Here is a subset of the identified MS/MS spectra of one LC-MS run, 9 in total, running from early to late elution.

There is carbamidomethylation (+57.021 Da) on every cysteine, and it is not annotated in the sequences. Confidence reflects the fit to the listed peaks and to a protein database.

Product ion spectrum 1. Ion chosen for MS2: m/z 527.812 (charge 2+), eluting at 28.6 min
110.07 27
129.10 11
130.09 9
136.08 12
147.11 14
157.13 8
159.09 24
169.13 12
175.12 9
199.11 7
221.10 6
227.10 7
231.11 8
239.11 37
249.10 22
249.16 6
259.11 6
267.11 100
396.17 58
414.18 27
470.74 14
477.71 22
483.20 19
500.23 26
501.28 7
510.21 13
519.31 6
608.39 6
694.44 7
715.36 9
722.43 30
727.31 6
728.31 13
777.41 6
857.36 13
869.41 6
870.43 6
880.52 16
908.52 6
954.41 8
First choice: RPIIAGNWK (0.90)
Order taken from the database: R1-G6
Ion assignments:
110.07 27 none
129.10 11 y1-H2O
130.09 9 y1-NH3
136.08 12 none
147.11 14 y1
157.13 8 none
159.09 24 imm W
169.13 12 none
175.12 9 none
199.11 7 none
221.10 6 none
227.10 7 none
231.11 8 none
239.11 37 none
249.10 22 none
249.16 6 none
259.11 6 none
267.11 100 none
396.17 58 none
414.18 27 none
470.74 14 none
477.71 22 none
483.20 19 none
500.23 26 none
501.28 7 none
510.21 13 none
519.31 6 parent-NH3^2
608.39 6 b6
694.44 7 a7
715.36 9 none
722.43 30 b7
727.31 6 none
728.31 13 none
777.41 6 none
857.36 13 none
869.41 6 none
870.43 6 none
880.52 16 a8
908.52 6 b8
954.41 8 none

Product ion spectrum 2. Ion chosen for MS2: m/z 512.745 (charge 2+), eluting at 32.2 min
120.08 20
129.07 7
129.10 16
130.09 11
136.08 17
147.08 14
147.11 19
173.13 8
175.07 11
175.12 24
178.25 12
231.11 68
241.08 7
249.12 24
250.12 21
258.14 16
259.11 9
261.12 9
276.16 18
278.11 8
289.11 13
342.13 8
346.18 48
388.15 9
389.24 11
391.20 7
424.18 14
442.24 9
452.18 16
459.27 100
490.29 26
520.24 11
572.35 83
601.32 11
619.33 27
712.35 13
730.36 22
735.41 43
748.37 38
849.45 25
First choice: EFEETLEK (0.99)
Order taken from the database: E1-F2
Ion assignments:
120.08 20 imm F
129.07 7 none
129.10 16 y1-H2O
130.09 11 y1-NH3
136.08 17 none
147.08 14 none
147.11 19 y1
173.13 8 none
175.07 11 none
175.12 24 none
178.25 12 none
231.11 68 none
241.08 7 none
249.12 24 a2
250.12 21 none
258.14 16 y2-H2O
259.11 9 none
261.12 9 none
276.16 18 y2
278.11 8 none
289.11 13 none
342.13 8 none
346.18 48 none
388.15 9 b3-H2O
389.24 11 y3
391.20 7 none
424.18 14 none
442.24 9 none
452.18 16 none
459.27 100 none
490.29 26 y4
520.24 11 none
572.35 83 none
601.32 11 y5-H2O
619.33 27 y5
712.35 13 none
730.36 22 y6-H2O
735.41 43 none
748.37 38 y6
849.45 25 none
Probably mixed in: SSNYILGNR, charge 2, m/z 512.27; its peaks: b2 175.07, y1 175.12, b3 289.11, y3 346.18, b4 452.18, y4 459.27, y5 572.35, y6 735.41, y7 849.45

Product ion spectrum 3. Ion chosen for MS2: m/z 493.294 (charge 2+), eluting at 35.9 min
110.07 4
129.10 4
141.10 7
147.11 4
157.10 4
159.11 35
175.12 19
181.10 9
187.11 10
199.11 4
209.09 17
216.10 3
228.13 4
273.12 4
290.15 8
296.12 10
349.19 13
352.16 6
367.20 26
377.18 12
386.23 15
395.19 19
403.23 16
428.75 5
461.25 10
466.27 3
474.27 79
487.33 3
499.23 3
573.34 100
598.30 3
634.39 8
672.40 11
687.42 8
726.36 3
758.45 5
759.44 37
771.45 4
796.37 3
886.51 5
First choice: VGAALLTAGGR (0.90)
Order taken from the database: T7-G10
Ion assignments:
110.07 4 none
129.10 4 a2
141.10 7 none
147.11 4 none
157.10 4 b2
159.11 35 none
175.12 19 y1
181.10 9 none
187.11 10 none
199.11 4 none
209.09 17 none
216.10 3 none
228.13 4 b3
273.12 4 none
290.15 8 none
296.12 10 none
349.19 13 none
352.16 6 none
367.20 26 none
377.18 12 none
386.23 15 none
395.19 19 none
403.23 16 none
428.75 5 none
461.25 10 y5
466.27 3 none
474.27 79 none
487.33 3 none
499.23 3 none
573.34 100 none
598.30 3 none
634.39 8 none
672.40 11 none
687.42 8 y7
726.36 3 none
758.45 5 y8
759.44 37 none
771.45 4 none
796.37 3 none
886.51 5 y10
Probably mixed in: EPSVVALDR, charge 2, m/z 493.27; its peaks: y2 290.15, y3 403.23, y4 474.27, y5 573.34, y6 672.40, y7 759.44

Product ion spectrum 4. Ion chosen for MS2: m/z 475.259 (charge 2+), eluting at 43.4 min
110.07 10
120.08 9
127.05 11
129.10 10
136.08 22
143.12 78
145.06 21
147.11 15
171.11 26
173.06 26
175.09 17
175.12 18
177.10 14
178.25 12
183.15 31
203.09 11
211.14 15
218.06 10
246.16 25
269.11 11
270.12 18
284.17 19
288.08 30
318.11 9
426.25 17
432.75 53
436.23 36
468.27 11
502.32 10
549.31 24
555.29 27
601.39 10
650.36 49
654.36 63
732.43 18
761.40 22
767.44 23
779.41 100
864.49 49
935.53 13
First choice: AVETIFNR (0.99)
Order taken from the database: A1-V2, F6-N7
Ion assignments:
110.07 10 none
120.08 9 imm F
127.05 11 none
129.10 10 none
136.08 22 none
143.12 78 a2
145.06 21 none
147.11 15 none
171.11 26 b2
173.06 26 none
175.09 17 none
175.12 18 y1
177.10 14 none
178.25 12 none
183.15 31 none
203.09 11 none
211.14 15 none
218.06 10 none
246.16 25 none
269.11 11 none
270.12 18 none
284.17 19 none
288.08 30 none
318.11 9 none
426.25 17 none
432.75 53 none
436.23 36 y3
468.27 11 none
502.32 10 none
549.31 24 y4
555.29 27 none
601.39 10 none
650.36 49 y5
654.36 63 none
732.43 18 none
761.40 22 y6-H2O
767.44 23 none
779.41 100 y6
864.49 49 none
935.53 13 none

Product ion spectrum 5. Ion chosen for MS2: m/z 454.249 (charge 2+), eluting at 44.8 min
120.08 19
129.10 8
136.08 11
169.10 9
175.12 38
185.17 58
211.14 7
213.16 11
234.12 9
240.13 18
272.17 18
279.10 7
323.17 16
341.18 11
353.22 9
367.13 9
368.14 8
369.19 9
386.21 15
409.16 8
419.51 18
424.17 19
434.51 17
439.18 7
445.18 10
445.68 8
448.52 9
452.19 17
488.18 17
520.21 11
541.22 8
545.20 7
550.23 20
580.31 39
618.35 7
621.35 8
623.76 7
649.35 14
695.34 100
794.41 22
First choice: LVDYLER (0.99)
From protein: Amino acid ABC transporter membrane protein, PAAT family (Moth_1127, Q2RJE8); Order taken from the database: Y4-E6
Ion assignments:
120.08 19 none
129.10 8 none
136.08 11 imm Y
169.10 9 none
175.12 38 y1
185.17 58 a2
211.14 7 none
213.16 11 b2
234.12 9 none
240.13 18 none
272.17 18 none
279.10 7 DY internal
323.17 16 none
341.18 11 none
353.22 9 none
367.13 9 none
368.14 8 none
369.19 9 none
386.21 15 none
409.16 8 none
419.51 18 none
424.17 19 none
434.51 17 none
439.18 7 none
445.18 10 none
445.68 8 none
448.52 9 none
452.19 17 none
488.18 17 none
520.21 11 none
541.22 8 none
545.20 7 none
550.23 20 none
580.31 39 y4
618.35 7 none
621.35 8 none
623.76 7 none
649.35 14 none
695.34 100 y5
794.41 22 y6

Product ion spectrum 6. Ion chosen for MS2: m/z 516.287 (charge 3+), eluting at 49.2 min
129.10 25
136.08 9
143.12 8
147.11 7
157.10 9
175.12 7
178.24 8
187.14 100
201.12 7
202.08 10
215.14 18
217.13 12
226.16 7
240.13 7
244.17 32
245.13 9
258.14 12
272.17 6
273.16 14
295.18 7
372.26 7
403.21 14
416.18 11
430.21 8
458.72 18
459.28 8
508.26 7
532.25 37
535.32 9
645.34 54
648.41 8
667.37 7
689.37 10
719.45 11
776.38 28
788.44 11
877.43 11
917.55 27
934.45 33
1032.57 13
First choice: TLSGGVDPTALYKPK (0.99)
Order taken from the database: T1-L2, S3-V6, P8-T9
Ion assignments:
129.10 25 y1-H2O
136.08 9 imm Y
143.12 8 none
147.11 7 y1
157.10 9 none
175.12 7 none
178.24 8 none
187.14 100 a2
201.12 7 none
202.08 10 SGG internal
215.14 18 b2
217.13 12 none
226.16 7 y2-H2O
240.13 7 none
244.17 32 y2
245.13 9 none
258.14 12 none
272.17 6 none
273.16 14 none
295.18 7 none
372.26 7 y3
403.21 14 none
416.18 11 none
430.21 8 none
458.72 18 none
459.28 8 y8^2
508.26 7 none
532.25 37 none
535.32 9 y4
645.34 54 none
648.41 8 y5
667.37 7 none
689.37 10 none
719.45 11 y6
776.38 28 none
788.44 11 none
877.43 11 none
917.55 27 y8
934.45 33 none
1032.57 13 y9
Probably mixed in: VGTMIEMPR, charge 2, m/z 517.26; its peaks: b2 157.10, y1 175.12, b3 258.14, y2 272.17, y3 403.21, y4 532.25, y5 645.34, y6 776.38, y7 877.43, y8 934.45

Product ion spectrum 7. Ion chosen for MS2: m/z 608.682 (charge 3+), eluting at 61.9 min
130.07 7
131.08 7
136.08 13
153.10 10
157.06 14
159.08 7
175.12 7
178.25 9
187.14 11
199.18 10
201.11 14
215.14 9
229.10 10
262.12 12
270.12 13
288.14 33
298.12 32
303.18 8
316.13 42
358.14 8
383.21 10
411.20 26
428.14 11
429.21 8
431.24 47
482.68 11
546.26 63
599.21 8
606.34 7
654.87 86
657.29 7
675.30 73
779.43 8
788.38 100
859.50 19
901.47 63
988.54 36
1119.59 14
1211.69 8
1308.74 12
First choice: LTTTVPPVHVAIVGYEK (0.90)
Order taken from the database: L1-T2, T3-V5, P7-V10, A11-K17
Ion assignments:
130.07 7 none
131.08 7 none
136.08 13 imm Y
153.10 10 none
157.06 14 none
159.08 7 none
175.12 7 none
178.25 9 none
187.14 11 a2
199.18 10 none
201.11 14 none
215.14 9 b2
229.10 10 none
262.12 12 none
270.12 13 none
288.14 33 none
298.12 32 none
303.18 8 none
316.13 42 none
358.14 8 none
383.21 10 none
411.20 26 none
428.14 11 none
429.21 8 none
431.24 47 y8-NH3^2
482.68 11 none
546.26 63 none
599.21 8 none
606.34 7 y11^2
654.87 86 y12^2
657.29 7 none
675.30 73 none
779.43 8 y7
788.38 100 none
859.50 19 none
901.47 63 none
988.54 36 none
1119.59 14 none
1211.69 8 y11
1308.74 12 y12

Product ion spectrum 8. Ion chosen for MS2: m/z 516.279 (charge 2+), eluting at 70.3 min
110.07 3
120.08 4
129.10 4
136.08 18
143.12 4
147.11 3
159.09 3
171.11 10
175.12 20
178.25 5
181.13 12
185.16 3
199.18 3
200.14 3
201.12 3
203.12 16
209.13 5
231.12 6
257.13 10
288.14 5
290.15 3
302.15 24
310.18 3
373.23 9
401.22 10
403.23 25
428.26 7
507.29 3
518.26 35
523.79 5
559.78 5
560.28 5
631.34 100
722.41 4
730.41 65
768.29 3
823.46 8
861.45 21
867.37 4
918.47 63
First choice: LGMVIDLDR (0.90)
From protein: 4Fe-4S ferredoxin, iron-sulfur binding protein (Moth_1907, Q2RH82); Order taken from the database: none
Ion assignments:
110.07 3 none
120.08 4 none
129.10 4 none
136.08 18 none
143.12 4 a2
147.11 3 none
159.09 3 none
171.11 10 b2
175.12 20 y1
178.25 5 none
181.13 12 none
185.16 3 none
199.18 3 none
200.14 3 none
201.12 3 none
203.12 16 MV-CO internal
209.13 5 none
231.12 6 MV internal
257.13 10 none
288.14 5 GMV internal
290.15 3 y2
302.15 24 b3
310.18 3 none
373.23 9 a4
401.22 10 b4
403.23 25 y3
428.26 7 none
507.29 3 none
518.26 35 y4
523.79 5 none
559.78 5 none
560.28 5 none
631.34 100 y5
722.41 4 none
730.41 65 y6
768.29 3 none
823.46 8 none
861.45 21 y7
867.37 4 none
918.47 63 y8

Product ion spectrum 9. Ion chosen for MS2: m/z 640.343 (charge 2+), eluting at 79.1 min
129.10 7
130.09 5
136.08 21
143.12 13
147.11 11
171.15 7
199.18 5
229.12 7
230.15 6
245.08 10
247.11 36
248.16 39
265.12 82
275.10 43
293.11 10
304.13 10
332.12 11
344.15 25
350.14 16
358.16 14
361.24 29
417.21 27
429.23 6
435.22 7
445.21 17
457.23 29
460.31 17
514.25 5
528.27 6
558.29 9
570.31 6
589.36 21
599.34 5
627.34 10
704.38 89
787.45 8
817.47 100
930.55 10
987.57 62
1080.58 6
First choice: EYGLIDEVITK (0.99)
Order taken from the database: E1-Y2
Ion assignments:
129.10 7 y1-H2O
130.09 5 y1-NH3
136.08 21 imm Y
143.12 13 none
147.11 11 y1
171.15 7 none
199.18 5 none
229.12 7 ID internal
230.15 6 y2-H2O
245.08 10 DE internal
247.11 36 none
248.16 39 y2
265.12 82 a2
275.10 43 b2-H2O
293.11 10 b2
304.13 10 none
332.12 11 b3-H2O
344.15 25 DEV internal
350.14 16 b3
358.16 14 IDE internal
361.24 29 y3
417.21 27 none
429.23 6 none
435.22 7 none
445.21 17 b4-H2O
457.23 29 IDEV internal
460.31 17 y4
514.25 5 none
528.27 6 none
558.29 9 none
570.31 6 none
589.36 21 y5
599.34 5 none
627.34 10 none
704.38 89 y6
787.45 8 none
817.47 100 y7
930.55 10 y8
987.57 62 y9
1080.58 6 none

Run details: Taxonomy: Moorella thermoacetica ATCC 39073. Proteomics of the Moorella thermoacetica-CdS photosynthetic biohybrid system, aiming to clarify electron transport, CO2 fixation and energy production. The sample: strain: ATCC 39073. The enzyme used for digestion was trypsin. Instrument used: Orbitrap Fusion Lumos. Fragmentation used: HCD.